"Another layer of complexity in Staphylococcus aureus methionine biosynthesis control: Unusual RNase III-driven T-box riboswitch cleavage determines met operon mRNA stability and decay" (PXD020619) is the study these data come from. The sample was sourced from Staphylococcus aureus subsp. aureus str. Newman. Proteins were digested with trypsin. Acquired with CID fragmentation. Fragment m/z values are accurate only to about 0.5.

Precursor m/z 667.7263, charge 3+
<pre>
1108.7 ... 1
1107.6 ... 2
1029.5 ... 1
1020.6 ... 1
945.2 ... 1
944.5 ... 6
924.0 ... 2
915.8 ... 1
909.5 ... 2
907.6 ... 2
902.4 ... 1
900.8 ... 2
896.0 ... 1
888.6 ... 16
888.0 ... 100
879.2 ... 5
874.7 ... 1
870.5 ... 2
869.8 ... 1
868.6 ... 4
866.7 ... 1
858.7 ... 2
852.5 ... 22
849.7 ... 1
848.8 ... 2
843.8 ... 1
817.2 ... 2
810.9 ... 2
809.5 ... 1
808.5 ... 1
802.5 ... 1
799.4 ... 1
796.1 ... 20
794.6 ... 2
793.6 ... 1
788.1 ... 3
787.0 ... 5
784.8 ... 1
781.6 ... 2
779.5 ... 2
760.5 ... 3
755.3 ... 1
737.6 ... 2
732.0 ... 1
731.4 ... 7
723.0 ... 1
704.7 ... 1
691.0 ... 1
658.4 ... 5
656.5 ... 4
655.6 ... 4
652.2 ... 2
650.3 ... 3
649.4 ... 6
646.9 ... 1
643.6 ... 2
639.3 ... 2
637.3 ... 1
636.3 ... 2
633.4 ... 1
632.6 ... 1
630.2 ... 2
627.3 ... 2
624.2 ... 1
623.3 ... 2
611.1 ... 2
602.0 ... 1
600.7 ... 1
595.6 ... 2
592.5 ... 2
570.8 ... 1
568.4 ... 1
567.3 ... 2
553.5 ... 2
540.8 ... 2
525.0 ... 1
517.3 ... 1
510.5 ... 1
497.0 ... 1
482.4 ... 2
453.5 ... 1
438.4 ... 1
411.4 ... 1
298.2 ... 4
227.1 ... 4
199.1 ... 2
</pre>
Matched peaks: y6+ 781.6 | y7+ 868.6 | y13++ 731.4 | y14++ 796.1 | y15++ 852.5 | y16++ 888.0 | y17++ 944.5 | b2+ 227.1 | b3+ 298.2 | b11++ 567.3 | b12++ 611.1 | b14++ 760.5 | y14-H2O++ 787.0 | y16-H2O++ 879.2 | a2+ 199.1 | y7+ 13C 869.8
Putative peptide: LLALESQHAGLSWLTILK(+8.01)
Reliability: 99%
Modifications: a heavy SILAC label on K18
Calculated monoisotopic mass: 2000.1550 Da
Precursor error: +1.0 ppm
Explained intensity: 60%
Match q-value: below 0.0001
Protein match: DNA-3-methyladenine glycosidase (NWMN_1559, A0A0H3K8Z2)
Location: 34-51
Species: Staphylococcus aureus
Measured neutral mass: 2000.157 Da